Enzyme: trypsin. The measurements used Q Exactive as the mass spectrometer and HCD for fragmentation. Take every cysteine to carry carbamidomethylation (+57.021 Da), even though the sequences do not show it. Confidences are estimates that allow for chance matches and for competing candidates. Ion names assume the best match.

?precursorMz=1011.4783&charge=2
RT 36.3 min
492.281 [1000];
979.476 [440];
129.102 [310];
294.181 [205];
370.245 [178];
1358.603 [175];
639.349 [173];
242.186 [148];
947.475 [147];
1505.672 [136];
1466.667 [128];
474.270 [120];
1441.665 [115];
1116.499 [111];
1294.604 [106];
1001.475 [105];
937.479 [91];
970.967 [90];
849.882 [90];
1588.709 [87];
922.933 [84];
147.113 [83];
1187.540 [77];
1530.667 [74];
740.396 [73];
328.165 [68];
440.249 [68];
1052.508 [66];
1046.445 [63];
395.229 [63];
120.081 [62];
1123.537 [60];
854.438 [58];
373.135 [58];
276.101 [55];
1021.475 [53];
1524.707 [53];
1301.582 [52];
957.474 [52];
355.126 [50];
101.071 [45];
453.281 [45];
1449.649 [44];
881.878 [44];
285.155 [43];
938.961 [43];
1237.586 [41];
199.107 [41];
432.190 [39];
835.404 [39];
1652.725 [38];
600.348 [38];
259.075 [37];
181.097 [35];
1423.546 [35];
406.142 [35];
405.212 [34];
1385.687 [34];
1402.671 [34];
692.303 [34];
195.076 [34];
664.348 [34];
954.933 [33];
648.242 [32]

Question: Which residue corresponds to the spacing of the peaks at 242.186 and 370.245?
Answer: Delta = 128.059; match: glutamine (Q) (residue mass 128.059).

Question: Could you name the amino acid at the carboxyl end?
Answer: Lysine (K)

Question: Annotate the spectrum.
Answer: 101.071 [Imm-Q], 120.081 [Imm-F], 129.102 [y_1-H2O], 147.113 [y_1], 181.097 [internal-PT-H2O], 199.107 [internal-PT], 242.186 [b_2], 276.101 [internal-QM[Oxidation]], 294.181 [y_2], 370.245 [b_3], 395.229 [y_3], 453.281 [b_4-CH4SO], 474.270 [y_4-H2O], 492.281 [y_4], 600.348 [b_5-CH4SO], 639.349 [y_5], 664.348 [b_5], 692.303 [b_12^2+], 740.396 [y_6], 835.404 [b_7], 854.438 [y_7], 881.878 [y_15-H2O^2+], 922.933 [y_16-CH4SO^2+], 937.479 [y_8-CH4SO], 954.933 [y_16^2+], 957.474 [b_9-CH4SO], 979.476 [p-CH4SO^2+], 1001.475 [y_8], 1021.475 [b_9], 1052.508 [y_9-CH4SO], 1116.499 [y_9], 1123.537 [y_10-CH4SO], 1187.540 [y_10], 1237.586 [y_11-CH4SO], 1294.604 [y_12-CH4SO], 1301.582 [y_11], 1358.603 [y_12], 1441.665 [y_13-CH4SO], 1466.667 [b_13-CH4SO], 1505.672 [y_13], 1530.667 [b_13], 1588.709 [y_14-CH4SO]

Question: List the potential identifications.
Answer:
  LKQM[Oxidation]FGNADM[Oxidation]NTFPTFK [0.99]

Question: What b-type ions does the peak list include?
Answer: b2, b3, b5, b7, b9, b12 and b13.

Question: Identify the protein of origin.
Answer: ATP synthase peripheral stalk subunit F6, mitochondrial (ATP5PF, P18859), residues 78 to 94.